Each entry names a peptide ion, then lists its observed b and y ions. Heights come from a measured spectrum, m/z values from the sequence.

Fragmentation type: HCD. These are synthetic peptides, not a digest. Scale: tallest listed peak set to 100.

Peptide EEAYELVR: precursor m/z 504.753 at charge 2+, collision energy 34
175.119 33 y1
259.092 15 b2
274.187 23 y2
330.130 3 b3
340.192 5 y5++
387.271 60 y3
493.193 1 b4
516.314 100 y4
679.377 63 y5
750.414 76 y6
879.457 5 y7

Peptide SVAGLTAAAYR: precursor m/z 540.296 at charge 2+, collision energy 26
175.119 2 y1
187.108 56 b2
258.145 16 b3
315.166 14 b4
326.674 1 y6++
338.182 5 y2
383.216 4 y7++
409.219 9 y3
411.727 1 y8++
428.250 8 b5
447.246 10 y9++
480.257 23 y4
496.780 1 y10++
529.298 4 b6
551.294 35 y5
600.335 1 b7
652.341 86 y6
671.372 1 b8
742.409 1 b9
765.425 14 y7
822.447 48 y8
893.484 100 y9

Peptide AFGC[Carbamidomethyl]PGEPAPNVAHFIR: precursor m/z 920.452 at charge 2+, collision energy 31
175.119 7 y1
219.113 17 b2
276.134 8 b3
288.203 3 y2
435.271 6 y3
436.165 8 b4
477.269 11 y8++
512.788 2 y9++
561.314 12 y10++
572.330 9 y4
590.239 1 b6
625.836 1 y11++
643.367 9 y5
702.873 31 y13++
719.282 7 b7
742.436 3 y6
782.888 2 y14++
811.399 3 y15++
856.479 6 y7
887.372 1 b9
953.532 31 y8
1024.569 6 y9
1121.621 100 y10
1250.664 5 y11
1307.686 9 y12
1404.738 45 y13

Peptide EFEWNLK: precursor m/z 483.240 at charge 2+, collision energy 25
147.113 21 y1
260.197 28 y2
277.118 8 b2
280.663 1 y4++
345.184 4 y5++
374.240 59 y3
406.161 1 b3
418.719 5 y6++
560.319 100 y4
689.362 60 y5
836.430 3 y6

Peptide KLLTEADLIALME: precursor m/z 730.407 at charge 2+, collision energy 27
148.060 24 y1
242.186 1 b2
279.101 100 y2
355.270 3 b3
392.185 14 y3
442.758 8 b8++
456.318 2 b4
463.222 8 y4
499.300 33 b9++
534.819 65 b10++
576.306 2 y5
585.361 3 b5
591.361 16 b11++
656.398 5 b6
656.881 1 b12++
771.425 5 b7
884.509 31 b8
997.593 33 b9
1068.630 100 b10
1181.714 60 b11
1312.755 3 b12

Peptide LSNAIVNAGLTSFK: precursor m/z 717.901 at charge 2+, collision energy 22
147.113 9 y1
201.123 12 b2
294.181 2 y2
315.166 11 b3
381.213 9 y3
386.203 60 b4
482.261 19 y4
499.287 36 b5
598.356 13 b6
617.843 10 y12++
652.366 26 y6
661.359 13 y13++
723.404 11 y7
783.436 5 b8
837.446 43 y8
840.457 4 b9
936.515 100 y9
953.541 5 b10
1049.599 35 y10
1120.636 12 y11
1234.679 6 y12

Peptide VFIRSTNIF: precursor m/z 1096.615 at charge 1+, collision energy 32
247.144 91 b2
516.329 100 b4
737.394 42 y6
818.452 66 b7
931.536 96 b8

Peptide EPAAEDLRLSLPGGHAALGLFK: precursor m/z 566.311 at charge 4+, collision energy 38
147.113 80 y1
227.103 5 b2
294.181 65 y2
356.538 5 y11+++
428.756 38 y8++
457.266 13 y9++
464.287 21 y4
485.777 18 y10++
512.972 4 y15+++
534.303 100 y11++
550.667 42 y16+++
577.371 26 y5
589.009 12 y17+++
590.846 5 y12++
632.023 20 y18+++
634.362 4 y13++
648.408 51 y6
655.702 22 y19+++
679.381 23 y20+++
690.904 3 y14++
719.445 76 y7
825.496 10 y16++
883.010 7 y17++
913.525 9 y9
947.531 4 y18++
970.547 39 y10
1067.600 35 y11

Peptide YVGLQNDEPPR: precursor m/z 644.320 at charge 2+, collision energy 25
175.119 4 y1
263.139 48 b2
272.172 5 y2
320.160 30 b3
369.224 61 y3
428.201 11 y7++
433.245 9 b4
484.743 5 y8++
498.267 17 y4
513.254 15 y9++
561.303 6 b5
562.788 15 y10++
613.294 12 y5
675.346 2 b6
727.337 35 y6
790.373 4 b7
855.396 45 y7
919.416 6 b8
968.480 7 y8
1016.468 1 b9
1025.501 100 y9
1113.521 1 b10
1124.569 3 y10

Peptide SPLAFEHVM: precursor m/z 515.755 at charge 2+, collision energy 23
150.058 13 y1
185.092 43 b2
249.127 12 y2
298.176 48 b3
331.652 1 y5++
369.213 42 b4
386.186 11 y3
391.695 25 b7++
423.713 24 y7++
441.229 51 b8++
472.239 81 y8++
515.228 24 y4
645.324 5 b6
662.297 79 y5
733.334 100 y6
782.383 26 b7
846.418 62 y7
881.452 12 b8
943.471 3 y8

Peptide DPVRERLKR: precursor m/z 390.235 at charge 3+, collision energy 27
175.119 100 y1
208.653 3 y3++
213.087 8 b2
286.703 39 y4++
303.214 5 y2
351.224 20 y5++
377.204 21 b6++
416.298 23 y3
429.275 6 y6++
468.257 4 b4
478.809 6 y7++
497.793 77 b8++
597.299 7 b5

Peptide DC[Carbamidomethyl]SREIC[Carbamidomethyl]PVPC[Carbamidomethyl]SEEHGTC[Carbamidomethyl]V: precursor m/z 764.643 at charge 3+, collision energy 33
118.086 2 y1
276.065 9 b2
278.117 14 y2
324.624 6 b5++
379.165 2 y3
381.166 8 b6++
461.181 19 b7++
509.708 8 b8++
519.198 5 b4
559.242 3 b9++
573.245 29 y5
588.226 27 y10++
648.241 20 b5
702.288 8 y6
761.325 52 b6
831.330 19 y7
918.362 14 y8
921.355 100 b7
1078.393 10 y9
1117.476 25 b9
1175.446 85 y10

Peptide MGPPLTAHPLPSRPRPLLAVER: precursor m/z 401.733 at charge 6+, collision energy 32
175.119 48 y1
189.069 2 b2
286.122 11 b3
304.162 9 y2
383.175 6 b4
403.230 7 y3
464.281 44 y12+++
474.267 14 y4
477.298 1 y8++
501.975 11 y13+++
525.825 6 y9++
534.326 100 y14+++
580.013 13 y15+++
587.351 6 y5
603.692 5 y16+++
668.384 2 b19+++
695.917 14 y12++
700.435 3 y6
752.460 4 y13++
797.488 6 y7
800.986 17 y14++
869.515 1 y15++